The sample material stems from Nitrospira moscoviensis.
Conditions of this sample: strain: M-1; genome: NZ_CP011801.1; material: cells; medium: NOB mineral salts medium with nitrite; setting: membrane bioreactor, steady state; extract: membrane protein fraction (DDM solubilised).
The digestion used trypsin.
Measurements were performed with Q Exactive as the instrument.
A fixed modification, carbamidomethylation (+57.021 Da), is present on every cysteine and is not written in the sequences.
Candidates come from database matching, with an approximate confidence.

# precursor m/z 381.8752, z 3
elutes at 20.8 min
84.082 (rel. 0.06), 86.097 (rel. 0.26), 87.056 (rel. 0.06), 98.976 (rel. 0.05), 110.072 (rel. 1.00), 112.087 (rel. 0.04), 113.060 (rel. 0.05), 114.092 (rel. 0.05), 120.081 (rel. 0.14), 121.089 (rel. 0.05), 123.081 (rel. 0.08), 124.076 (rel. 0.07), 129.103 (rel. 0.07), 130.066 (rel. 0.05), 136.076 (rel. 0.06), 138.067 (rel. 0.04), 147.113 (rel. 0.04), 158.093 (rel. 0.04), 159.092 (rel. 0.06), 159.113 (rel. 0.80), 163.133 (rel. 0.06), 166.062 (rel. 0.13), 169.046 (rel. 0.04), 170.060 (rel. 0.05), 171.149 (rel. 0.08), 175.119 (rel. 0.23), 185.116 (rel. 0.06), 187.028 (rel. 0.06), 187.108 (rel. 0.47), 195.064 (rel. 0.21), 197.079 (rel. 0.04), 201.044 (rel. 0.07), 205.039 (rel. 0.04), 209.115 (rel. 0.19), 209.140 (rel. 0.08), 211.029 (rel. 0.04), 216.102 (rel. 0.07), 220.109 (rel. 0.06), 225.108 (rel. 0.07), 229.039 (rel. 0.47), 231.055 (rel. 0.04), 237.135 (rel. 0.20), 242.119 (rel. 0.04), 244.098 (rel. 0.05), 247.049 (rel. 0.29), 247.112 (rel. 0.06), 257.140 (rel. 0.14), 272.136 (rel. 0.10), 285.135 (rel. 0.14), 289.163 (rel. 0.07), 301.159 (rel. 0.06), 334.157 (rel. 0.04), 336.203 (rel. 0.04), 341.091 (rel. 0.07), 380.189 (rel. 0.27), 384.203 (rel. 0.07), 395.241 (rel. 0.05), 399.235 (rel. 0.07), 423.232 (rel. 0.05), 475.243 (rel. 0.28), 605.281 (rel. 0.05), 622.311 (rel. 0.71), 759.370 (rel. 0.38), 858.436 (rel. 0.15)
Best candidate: VSVVHFWNR (confidence 99%)
Mods: none
Calculated monoisotopic mass: 1142.5985 Da
Error: +4.6 ppm
Matched intensity: 62%
Bond coverage: 7 of 8
Taxon: Nitrospira moscoviensis
Marked peaks: {"87.056": "immonium N", "110.072": "immonium H", "112.087": "immonium R-NH3", "120.081": "immonium F", "158.093": "y1-NH3", "159.092": "immonium W", "159.113": "a2", "175.119": "y1", "187.108": "b2", "209.140": "VH-CO internal", "237.135": "VH internal", "257.140": "HF-CO internal", "272.136": "y2-NH3", "285.135": "HF internal", "289.163": "y2", "334.157": "FW internal", "336.203": "VVH internal", "380.189": "y5^2", "384.203": "VHF internal", "475.243": "y3", "605.281": "y4-NH3", "622.311": "y4", "759.370": "y5", "858.436": "y6"}